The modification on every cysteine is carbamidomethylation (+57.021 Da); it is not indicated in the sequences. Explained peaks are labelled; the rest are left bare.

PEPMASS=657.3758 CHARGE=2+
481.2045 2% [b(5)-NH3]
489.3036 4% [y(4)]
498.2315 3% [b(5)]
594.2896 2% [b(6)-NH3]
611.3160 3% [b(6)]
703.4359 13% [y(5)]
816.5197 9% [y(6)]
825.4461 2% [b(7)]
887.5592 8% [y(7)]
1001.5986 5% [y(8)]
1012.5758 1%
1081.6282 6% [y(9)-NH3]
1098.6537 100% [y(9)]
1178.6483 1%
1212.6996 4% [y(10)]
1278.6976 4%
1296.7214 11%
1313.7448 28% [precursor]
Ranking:
- TNPNAIK[hydroxyisobutyryl]TIQK (confidence 90%)
Modifications: hydroxyisobutyrylation on K7
Error: +1.5 ppm
Matched intensity: 92%
Bonds covered: 7 of 10
Protein match: Phosphoenolpyruvate carboxykinase, cytosolic [GTP] (Pck1, Q9Z2V4)
Measured neutral mass: 1312.737 Da

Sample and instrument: The analysed material came from Mus musculus. Recorded for this sample: material: kidney. Peptides were produced with trypsin as the protease. The data come from timsTOF Pro. Fragments with a clear isotope pattern were recalculated as singly charged ions.